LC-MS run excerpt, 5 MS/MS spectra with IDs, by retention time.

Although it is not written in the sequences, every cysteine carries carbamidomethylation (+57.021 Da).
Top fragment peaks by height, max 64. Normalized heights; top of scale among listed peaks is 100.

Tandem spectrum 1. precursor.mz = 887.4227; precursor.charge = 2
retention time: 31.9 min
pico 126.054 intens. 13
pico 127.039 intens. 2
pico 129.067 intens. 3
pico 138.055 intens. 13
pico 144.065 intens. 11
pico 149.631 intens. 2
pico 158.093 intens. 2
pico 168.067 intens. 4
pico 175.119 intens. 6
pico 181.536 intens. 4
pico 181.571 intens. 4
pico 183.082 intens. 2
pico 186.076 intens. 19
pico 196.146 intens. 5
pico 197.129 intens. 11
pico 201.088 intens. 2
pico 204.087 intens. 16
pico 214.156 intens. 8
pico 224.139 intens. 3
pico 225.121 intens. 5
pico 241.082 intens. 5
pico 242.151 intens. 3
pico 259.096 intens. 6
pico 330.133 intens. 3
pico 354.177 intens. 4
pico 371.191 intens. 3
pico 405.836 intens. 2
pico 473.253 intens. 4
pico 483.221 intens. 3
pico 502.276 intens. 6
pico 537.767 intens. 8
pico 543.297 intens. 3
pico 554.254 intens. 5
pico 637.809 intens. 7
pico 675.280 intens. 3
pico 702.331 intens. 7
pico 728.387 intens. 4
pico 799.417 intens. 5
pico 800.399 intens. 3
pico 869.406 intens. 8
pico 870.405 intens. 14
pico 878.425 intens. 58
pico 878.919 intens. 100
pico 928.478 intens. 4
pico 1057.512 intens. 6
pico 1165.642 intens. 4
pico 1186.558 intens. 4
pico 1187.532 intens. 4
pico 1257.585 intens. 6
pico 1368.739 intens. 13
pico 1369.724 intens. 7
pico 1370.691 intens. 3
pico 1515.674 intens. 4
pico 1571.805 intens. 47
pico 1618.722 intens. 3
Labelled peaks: 129.067 internal AG, 158.093 y1-NH3+, 175.119 y1+, 201.088 internal EA, 214.156 a2+, 224.139 b2-H2O+, 225.121 b2-NH3+, 242.151 b2+, 330.133 internal EEA, 371.191 b3+, 473.253 y9++, 502.276 y5+, 537.767 y10++, 554.254 b5-NH3+, 637.809 y12++, 702.331 y13++, 728.387 y7-NH3+, 799.417 y8-NH3+, 878.425 precursor-H2O++, 878.919 precursor-NH3++, 928.478 y9-NH3+, 1057.512 y10-NH3+, 1186.558 y11-NH3+, 1257.585 y12-NH3+, 1515.674 y14-NH3+
Shortlist:
#1 QLEEAEEEASRAQAGR - highly likely
Theoretical neutral mass: 1772.8289 Da
Precursor error: +1.1 ppm
Intensity explained: 53%

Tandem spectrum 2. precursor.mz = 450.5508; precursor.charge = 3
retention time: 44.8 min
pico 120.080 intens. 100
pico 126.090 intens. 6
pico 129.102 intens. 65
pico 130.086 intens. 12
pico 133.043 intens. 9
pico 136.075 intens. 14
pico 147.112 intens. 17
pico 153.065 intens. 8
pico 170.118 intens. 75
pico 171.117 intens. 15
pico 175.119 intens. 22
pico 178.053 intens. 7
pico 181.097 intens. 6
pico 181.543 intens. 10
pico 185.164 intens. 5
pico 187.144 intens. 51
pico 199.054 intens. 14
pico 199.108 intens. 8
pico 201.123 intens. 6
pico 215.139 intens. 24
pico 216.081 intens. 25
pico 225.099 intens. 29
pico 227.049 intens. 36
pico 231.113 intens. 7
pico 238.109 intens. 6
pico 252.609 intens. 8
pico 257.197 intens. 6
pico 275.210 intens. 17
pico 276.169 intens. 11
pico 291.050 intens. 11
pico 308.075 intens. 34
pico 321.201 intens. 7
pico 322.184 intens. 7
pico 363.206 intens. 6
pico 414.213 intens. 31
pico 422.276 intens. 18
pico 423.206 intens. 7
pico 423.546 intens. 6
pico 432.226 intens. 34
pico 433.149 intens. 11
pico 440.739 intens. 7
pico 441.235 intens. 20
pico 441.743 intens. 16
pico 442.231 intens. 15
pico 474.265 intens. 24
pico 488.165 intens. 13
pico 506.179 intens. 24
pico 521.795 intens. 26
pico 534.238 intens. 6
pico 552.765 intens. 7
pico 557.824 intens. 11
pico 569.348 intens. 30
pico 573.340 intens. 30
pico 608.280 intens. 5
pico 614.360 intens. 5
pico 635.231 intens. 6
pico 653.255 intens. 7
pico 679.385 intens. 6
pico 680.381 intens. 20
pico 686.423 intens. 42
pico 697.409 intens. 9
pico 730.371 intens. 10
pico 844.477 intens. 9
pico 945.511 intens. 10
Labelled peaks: 120.080 imm F, 129.102 y1-H2O+, 130.086 y1-NH3+, 133.043 a1+, 147.112 y1+, 257.197 y2-H2O+, 275.210 y2+, 308.075 b2+, 422.276 y3+, 423.206 internal FQF, 488.165 b4-H2O+, 506.179 b4+, 521.795 y8++, 569.348 y4+, 635.231 b5-H2O+, 653.255 b5+, 680.381 y5-NH3+, 697.409 y5+, 844.477 y6+, 945.511 y7+
Shortlist:
#1 CM[+15.9949]PTFQFFKK - almost certain
Theoretical neutral mass: 1348.6308 Da
Precursor error: -0.2 ppm
Intensity explained: 38%

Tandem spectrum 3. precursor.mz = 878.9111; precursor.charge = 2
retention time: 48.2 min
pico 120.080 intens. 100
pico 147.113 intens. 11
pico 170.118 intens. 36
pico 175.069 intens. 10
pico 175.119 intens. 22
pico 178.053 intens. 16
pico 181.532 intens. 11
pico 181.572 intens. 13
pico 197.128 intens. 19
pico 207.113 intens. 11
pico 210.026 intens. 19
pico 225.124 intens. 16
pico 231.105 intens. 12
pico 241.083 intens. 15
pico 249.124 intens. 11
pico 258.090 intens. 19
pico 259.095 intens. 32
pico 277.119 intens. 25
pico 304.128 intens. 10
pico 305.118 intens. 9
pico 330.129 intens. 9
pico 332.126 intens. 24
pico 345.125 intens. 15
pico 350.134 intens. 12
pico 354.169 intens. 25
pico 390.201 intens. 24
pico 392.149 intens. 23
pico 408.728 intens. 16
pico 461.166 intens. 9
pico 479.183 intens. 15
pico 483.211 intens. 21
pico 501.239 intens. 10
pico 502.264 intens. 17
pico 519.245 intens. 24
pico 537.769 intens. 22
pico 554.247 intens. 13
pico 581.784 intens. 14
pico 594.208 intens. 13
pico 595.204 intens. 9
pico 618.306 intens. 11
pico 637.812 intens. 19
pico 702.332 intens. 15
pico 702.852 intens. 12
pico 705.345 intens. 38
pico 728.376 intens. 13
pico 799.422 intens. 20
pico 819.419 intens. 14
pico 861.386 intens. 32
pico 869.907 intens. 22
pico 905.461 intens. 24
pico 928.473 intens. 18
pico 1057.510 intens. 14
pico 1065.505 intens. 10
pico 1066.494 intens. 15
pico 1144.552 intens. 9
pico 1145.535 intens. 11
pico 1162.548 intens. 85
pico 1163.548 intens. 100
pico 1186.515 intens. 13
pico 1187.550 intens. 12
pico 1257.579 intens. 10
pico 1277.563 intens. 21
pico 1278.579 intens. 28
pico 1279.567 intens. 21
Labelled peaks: 175.119 y1+, 197.128 a2+, 207.113 b2-H2O+, 225.124 b2+, 330.129 internal EEA, 354.169 b3+, 408.728 y8++, 483.211 b4+, 537.769 y10++, 554.247 b5+, 637.812 y12++, 702.332 y13++, 728.376 y7-NH3+, 799.422 y8-NH3+, 869.907 precursor-H2O++, 928.473 y9-NH3+, 1057.510 y10-NH3+, 1257.579 y12-NH3+
Shortlist:
#1 [-17.0265]-QLEEAEEEASRAQAGR - almost certain
Theoretical neutral mass: 1755.8024 Da
Precursor error: +3.0 ppm
Intensity explained: 23%

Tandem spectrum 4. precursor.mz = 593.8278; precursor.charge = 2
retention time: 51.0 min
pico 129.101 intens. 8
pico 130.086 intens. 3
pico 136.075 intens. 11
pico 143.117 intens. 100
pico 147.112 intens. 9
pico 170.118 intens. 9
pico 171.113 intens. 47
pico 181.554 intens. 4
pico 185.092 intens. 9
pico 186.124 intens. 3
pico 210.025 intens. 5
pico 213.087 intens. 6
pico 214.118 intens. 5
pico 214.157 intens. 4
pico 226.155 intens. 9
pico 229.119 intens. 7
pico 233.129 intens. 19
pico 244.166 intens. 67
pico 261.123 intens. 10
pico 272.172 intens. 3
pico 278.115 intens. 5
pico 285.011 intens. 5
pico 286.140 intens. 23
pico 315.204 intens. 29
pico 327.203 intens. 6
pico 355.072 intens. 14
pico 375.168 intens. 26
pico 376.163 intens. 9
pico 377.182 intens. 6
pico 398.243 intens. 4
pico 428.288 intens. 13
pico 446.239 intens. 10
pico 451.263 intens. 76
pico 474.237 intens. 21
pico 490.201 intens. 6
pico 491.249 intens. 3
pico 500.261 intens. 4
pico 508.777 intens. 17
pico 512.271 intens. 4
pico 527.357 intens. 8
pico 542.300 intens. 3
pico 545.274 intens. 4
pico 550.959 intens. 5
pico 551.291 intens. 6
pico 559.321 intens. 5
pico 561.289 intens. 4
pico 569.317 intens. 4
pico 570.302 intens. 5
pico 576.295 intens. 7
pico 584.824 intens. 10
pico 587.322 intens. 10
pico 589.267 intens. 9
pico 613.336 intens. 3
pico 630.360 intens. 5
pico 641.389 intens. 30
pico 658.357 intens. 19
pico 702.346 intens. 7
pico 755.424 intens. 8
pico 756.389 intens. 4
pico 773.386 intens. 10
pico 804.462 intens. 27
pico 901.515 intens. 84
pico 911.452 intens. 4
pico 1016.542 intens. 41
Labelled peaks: 129.101 y1-H2O+, 130.086 y1-NH3+, 136.075 imm Y, 143.117 a2+, 147.112 y1+, 171.113 b2+, 185.092 internal DP-CO, 186.124 internal NV-CO, 213.087 internal DP, 214.118 internal NV, 226.155 y2-H2O+, 229.119 internal LD, 233.129 internal PY-CO, 244.166 y2+, 261.123 internal PY, 278.115 internal YN, 286.140 b3+, 315.204 y3+, 327.203 internal NVL, 375.168 internal PYN, 377.182 internal YNV, 398.243 internal NVLA, 428.288 y4+, 451.263 y8++, 474.237 internal PYNV, 500.261 y9-NH3++, 508.777 y9++, 527.357 y5+, 584.824 precursor-H2O++, 587.322 internal PYNVL, 658.357 internal PYNVLA, 804.462 y7+, 901.515 y8+, 1016.542 y9+
Shortlist:
#1 GLDPYNVLAPK - almost certain
Theoretical neutral mass: 1185.6394 Da
Precursor error: +1.4 ppm
Intensity explained: 79%

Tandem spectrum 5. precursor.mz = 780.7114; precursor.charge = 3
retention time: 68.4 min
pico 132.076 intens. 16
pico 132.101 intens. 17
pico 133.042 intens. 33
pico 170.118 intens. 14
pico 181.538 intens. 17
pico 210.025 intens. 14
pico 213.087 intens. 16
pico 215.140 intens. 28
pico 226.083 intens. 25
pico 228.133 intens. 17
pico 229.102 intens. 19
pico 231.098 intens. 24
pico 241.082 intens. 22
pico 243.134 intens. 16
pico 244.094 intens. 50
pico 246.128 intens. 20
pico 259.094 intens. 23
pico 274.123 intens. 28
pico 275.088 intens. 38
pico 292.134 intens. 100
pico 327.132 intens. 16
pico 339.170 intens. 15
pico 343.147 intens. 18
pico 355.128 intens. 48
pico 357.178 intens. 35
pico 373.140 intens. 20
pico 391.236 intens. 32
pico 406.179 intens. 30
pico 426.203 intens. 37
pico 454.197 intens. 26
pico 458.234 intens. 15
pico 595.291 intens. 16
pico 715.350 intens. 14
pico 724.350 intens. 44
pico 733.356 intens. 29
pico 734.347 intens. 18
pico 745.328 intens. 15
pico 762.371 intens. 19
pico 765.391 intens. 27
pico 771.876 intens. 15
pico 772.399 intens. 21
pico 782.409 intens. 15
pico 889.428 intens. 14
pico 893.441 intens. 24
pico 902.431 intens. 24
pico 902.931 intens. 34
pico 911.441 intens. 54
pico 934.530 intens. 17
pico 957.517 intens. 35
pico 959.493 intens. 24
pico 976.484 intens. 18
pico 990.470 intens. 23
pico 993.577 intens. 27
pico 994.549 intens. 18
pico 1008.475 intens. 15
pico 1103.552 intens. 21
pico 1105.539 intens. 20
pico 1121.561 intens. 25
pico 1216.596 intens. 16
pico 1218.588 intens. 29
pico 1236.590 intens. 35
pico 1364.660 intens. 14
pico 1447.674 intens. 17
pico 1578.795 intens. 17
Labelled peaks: 132.101 y1+, 133.042 imm C(cam), 215.140 internal TL, 226.083 internal EN-H2O, 231.098 a2+, 241.082 b2-H2O+, 243.134 internal EL, 244.094 internal EN, 259.094 b2+, 274.123 y2-H2O+, 292.134 y2+, 355.128 b3-H2O+, 357.178 internal LDQ, 373.140 b3+, 406.179 y3+, 454.197 b4-H2O+, 724.350 b13-H2O++, 733.356 b13++, 745.328 y6-NH3+, 889.428 b8-H2O+, 902.431 b16-H2O++, 902.931 b16-NH3++, 911.441 b16++, 976.484 y8+, 990.470 b9-H2O+, 1008.475 b9+, 1103.552 b10-H2O+, 1121.561 b10+, 1218.588 b11-H2O+, 1236.590 b11+, 1364.660 b12+, 1447.674 b13-H2O+, 1578.795 b14+
Shortlist:
#1 EENVGLHQTLDQTLNELNCI - almost certain
Theoretical neutral mass: 2339.1063 Da
Precursor error: +2.6 ppm
Intensity explained: 60%

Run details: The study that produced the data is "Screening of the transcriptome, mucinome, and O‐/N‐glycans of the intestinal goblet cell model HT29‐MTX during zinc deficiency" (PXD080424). This one is from Homo sapiens. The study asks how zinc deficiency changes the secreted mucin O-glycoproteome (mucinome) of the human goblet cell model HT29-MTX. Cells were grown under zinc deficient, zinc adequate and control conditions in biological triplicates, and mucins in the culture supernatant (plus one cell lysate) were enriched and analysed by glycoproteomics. Cleaved with trypsin. Instrument: Orbitrap Eclipse, HCD.